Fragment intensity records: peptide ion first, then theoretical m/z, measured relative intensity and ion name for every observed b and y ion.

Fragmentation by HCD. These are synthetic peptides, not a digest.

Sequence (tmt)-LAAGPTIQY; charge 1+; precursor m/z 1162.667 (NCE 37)
182.081 = 10 = y1
310.140 = 30 = y2
343.254 = 709 = b1
414.291 = 999 = b2
485.328 = 669 = b3
542.350 = 549 = b4
621.324 = 20 = y5
639.403 = 50 = b5
740.450 = 310 = b6
853.534 = 60 = b7
981.593 = 30 = b8

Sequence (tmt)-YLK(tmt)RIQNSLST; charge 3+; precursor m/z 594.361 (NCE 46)
120.066 = 999 = y1
207.098 = 387 = y2
393.234 = 958 = b1
432.291 = 938 = b3(2+)
506.318 = 489 = b2
510.342 = 265 = b4(2+)
566.884 = 591 = b5(2+)
630.913 = 326 = b6(2+)
638.383 = 245 = y9(2+)
687.935 = 489 = b7(2+)
694.925 = 102 = y10(2+)
731.451 = 204 = b8(2+)
863.576 = 82 = b3
1275.758 = 143 = y9
1388.842 = 82 = y10

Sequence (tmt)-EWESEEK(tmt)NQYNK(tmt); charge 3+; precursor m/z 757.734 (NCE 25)
359.213 = 729 = b1
376.276 = 300 = y1
490.319 = 410 = y2
545.292 = 210 = b2
626.874 = 929 = y6(2+)
653.382 = 500 = y3
674.335 = 500 = b3
688.859 = 490 = b7(2+)
691.396 = 739 = y7(2+)
745.880 = 450 = b8(2+)
761.367 = 70 = b4
781.441 = 210 = y4
799.433 = 889 = y9(2+)
809.909 = 809 = b9(2+)
863.954 = 310 = y10(2+)
890.409 = 340 = b5
891.441 = 639 = b10(2+)
895.484 = 260 = y5
948.462 = 370 = b11(2+)
956.994 = 999 = y11(2+)
1019.452 = 390 = b6

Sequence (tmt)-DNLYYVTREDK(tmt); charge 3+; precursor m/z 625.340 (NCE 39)
345.197 = 529 = b1
376.276 = 959 = y1
388.727 = 70 = y4(2+)
439.251 = 60 = y5(2+)
459.240 = 490 = b2
488.785 = 80 = y6(2+)
491.303 = 330 = y2
570.317 = 130 = y7(2+)
620.345 = 470 = y3
627.838 = 80 = b8(2+)
651.848 = 100 = y8(2+)
692.359 = 80 = b9(2+)
708.390 = 150 = y9(2+)
735.387 = 999 = b4
749.872 = 450 = b10(2+)
765.412 = 350 = y10(2+)
877.494 = 40 = y5
898.451 = 430 = b5
976.562 = 30 = y6
997.519 = 120 = b6
1098.567 = 40 = b7
1139.626 = 40 = y7
1302.689 = 30 = y8